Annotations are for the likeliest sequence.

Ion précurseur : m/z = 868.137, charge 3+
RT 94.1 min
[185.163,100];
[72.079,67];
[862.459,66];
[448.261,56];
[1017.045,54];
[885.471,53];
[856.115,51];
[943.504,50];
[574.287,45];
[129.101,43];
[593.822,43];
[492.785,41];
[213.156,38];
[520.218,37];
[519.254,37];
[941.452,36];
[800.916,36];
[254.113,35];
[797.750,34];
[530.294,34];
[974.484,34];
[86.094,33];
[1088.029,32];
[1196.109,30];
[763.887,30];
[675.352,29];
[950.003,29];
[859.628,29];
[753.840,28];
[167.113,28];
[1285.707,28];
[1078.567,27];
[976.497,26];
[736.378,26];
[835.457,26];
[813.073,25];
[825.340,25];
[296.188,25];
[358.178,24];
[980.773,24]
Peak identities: 885.471 is y8, 593.822 is y11²⁺, 943.504 is y18²⁺, 1017.045 is y19²⁺, 213.156 is b2, 1285.707 is b12, 1078.567 is b20²⁺, 129.101 is y1-H2O, 530.294 is y5-H2O, 800.916 is b15-H2O²⁺, 185.163 is a2, 862.459 is p-NH3³⁺, 72.079 is immonium V, 86.094 is immonium L/I
Sequences that fit:
1) VINDKFGIVEGLMTTVHSITATQK 90%
PTMs: none; Formula: C115H192N30O36S; Intensity explained: 44%; Stretches of unproven order: V1-I2, N3-K5, G7-L12, T14-V16, H17-T20, A21-K24

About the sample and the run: Source species: Morus alba. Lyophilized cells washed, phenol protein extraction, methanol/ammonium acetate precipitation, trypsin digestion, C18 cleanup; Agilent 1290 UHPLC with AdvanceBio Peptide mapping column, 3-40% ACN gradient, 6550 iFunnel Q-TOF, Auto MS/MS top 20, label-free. Conditions of this sample: material: suspension culture cells; extract: total protein, phenol extraction, tryptic digest. Protein digestion was performed with trypsin. Fragment spectra were generated by CID and measured on 6550 iFunnel Q-TOF LC/MS.